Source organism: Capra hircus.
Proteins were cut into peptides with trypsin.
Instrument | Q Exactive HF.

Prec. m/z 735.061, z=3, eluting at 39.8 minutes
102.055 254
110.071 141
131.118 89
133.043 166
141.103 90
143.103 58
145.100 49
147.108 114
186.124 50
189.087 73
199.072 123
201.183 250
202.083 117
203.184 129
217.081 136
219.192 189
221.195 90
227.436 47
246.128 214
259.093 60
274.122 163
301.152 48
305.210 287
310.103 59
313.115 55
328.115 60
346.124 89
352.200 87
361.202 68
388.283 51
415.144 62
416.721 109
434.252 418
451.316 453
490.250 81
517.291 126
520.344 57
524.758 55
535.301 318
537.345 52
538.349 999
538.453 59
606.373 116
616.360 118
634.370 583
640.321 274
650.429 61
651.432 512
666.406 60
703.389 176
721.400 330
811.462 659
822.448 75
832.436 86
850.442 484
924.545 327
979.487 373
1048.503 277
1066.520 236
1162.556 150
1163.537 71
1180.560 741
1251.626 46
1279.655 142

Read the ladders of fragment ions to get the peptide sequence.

The 3+ precursor ion, m/z 735.061, has neutral mass 2202.161 Da.

y series, C-terminal residue first, counted from water plus a proton (19.018):
y1 451.316: +432.298 = K(+304.21)
y2 538.349: +87.033 = S
y3 651.432: +113.083 = L/I
y4 811.462: +160.030 = C(+57.02)
y5 924.545: +113.083 = L/I
Remaining mass between the last y ion and MH+: 1278.62 = a gap of unknown composition

Start at 1.007 (a proton) and follow the b series from the N-terminus:
b1 434.252: +433.245 = E with the terminal +304.21
b2 535.301: +101.049 = T
b3 634.370: +99.069 = V
b4 721.400: +87.030 = S
b5 850.442: +129.042 = E
b6 979.487: +129.045 = E
b7 1066.520: +87.033 = S
b8 1180.560: +114.040 = N

Joining the ladders at b 1180.560 and y 924.545: 99.07 = V

[iTRAQ8plex]-ETVSEESNVLC[Carbamidomethyl]LSK[iTRAQ8plex] matches; calculated mass 2202.166 Da. The masses do not tell L from I, so that choice is not read from the ladders.

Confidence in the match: very high
Marked peaks: y1 +K[iTRAQ8plex] = 451.316; y2 +S = 538.349; y3 +L = 651.432; y4 +C[Carbamidomethyl] = 811.462; y5 +L = 924.545; b1 +[iTRAQ8plex]-E = 434.252; b2 +T = 535.301; b3 +V = 634.370; b4 +S = 721.400; b5 +E = 850.442; b6 +E = 979.487; b7 +S = 1066.520; b8 +N = 1180.560; b2-H2O = 517.291; b3-H2O = 616.360; b4-H2O = 703.389; b5-H2O = 832.436; b7-H2O = 1048.503; b8-H2O = 1162.556; b8-NH3 = 1163.537; a3 = 606.373; a5 = 822.448; int SE-CO = 189.087; int SE-H2O = 199.072; int SN = 202.083; int SE = 217.081; int LC[Carbamidomethyl]-CO = 246.128; int EE = 259.093; int LC[Carbamidomethyl] = 274.122; int SNV = 301.152; int SEE-H2O = 328.115; int SEE = 346.124; imm E = 102.055; imm C(cam) = 133.043; intact tag = 305.210